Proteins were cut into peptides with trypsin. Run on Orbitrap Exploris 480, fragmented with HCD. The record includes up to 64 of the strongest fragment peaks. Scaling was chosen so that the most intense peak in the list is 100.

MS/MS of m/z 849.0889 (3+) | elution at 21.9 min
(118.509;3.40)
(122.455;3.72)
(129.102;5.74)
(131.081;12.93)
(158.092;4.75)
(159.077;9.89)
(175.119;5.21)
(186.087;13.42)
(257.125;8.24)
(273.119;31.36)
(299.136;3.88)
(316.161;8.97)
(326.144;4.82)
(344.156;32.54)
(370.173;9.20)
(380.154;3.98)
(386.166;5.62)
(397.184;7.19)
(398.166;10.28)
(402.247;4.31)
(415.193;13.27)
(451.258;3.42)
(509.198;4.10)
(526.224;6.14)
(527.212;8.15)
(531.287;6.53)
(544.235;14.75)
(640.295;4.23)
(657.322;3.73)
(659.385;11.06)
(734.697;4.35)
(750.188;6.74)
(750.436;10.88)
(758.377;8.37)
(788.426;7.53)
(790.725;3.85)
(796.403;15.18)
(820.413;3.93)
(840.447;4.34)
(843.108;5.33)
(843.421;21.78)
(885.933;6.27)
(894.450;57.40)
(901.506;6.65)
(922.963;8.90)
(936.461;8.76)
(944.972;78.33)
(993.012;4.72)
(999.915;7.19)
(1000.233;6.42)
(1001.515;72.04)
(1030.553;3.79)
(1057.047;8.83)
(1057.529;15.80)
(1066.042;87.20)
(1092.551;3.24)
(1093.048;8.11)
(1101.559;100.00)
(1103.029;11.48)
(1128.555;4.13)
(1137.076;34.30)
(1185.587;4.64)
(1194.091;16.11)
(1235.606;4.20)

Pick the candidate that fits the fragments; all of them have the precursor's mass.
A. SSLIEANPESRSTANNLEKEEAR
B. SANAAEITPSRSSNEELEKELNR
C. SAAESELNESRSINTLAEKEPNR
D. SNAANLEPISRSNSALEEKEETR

SANAAEITPSRSSNEELEKELNR, option B. Totals of matched b and y ions: 1 for A, 23 for B, 4 for C and 5 for D.

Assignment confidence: 99%
Ion assignments: 131.081 = a2, 158.092 = y1-NH3, 159.077 = b2, 175.119 = y1, 186.087 = int AN, 257.125 = int ANA, 273.119 = b3, 316.161 = a4, 326.144 = b4-H2O, 344.156 = b4, 386.166 = int NAAE, 397.184 = b5-H2O, 398.166 = b5-NH3, 402.247 = y3, 415.193 = b5, 451.258 = y7++, 526.224 = b6-H2O, 527.212 = b6-NH3, 531.287 = y4, 544.235 = b6, 640.295 = b7-NH3, 657.322 = b7, 659.385 = y5, 758.377 = b8, 788.426 = y6, 796.403 = y21+++, 843.421 = p-NH3+++, 885.933 = y15-NH3++, 894.450 = y15++, 901.506 = y7, 936.461 = y16-NH3++, 944.972 = y16++, 993.012 = y17-NH3++, 1001.515 = y17++, 1030.553 = y8, 1057.529 = y18-NH3++, 1066.042 = y18++, 1092.551 = y19-H2O++, 1093.048 = y19-NH3++, 1101.559 = y19++, 1128.555 = y20-NH3++, 1137.076 = y20++, 1185.587 = b12, 1194.091 = y21++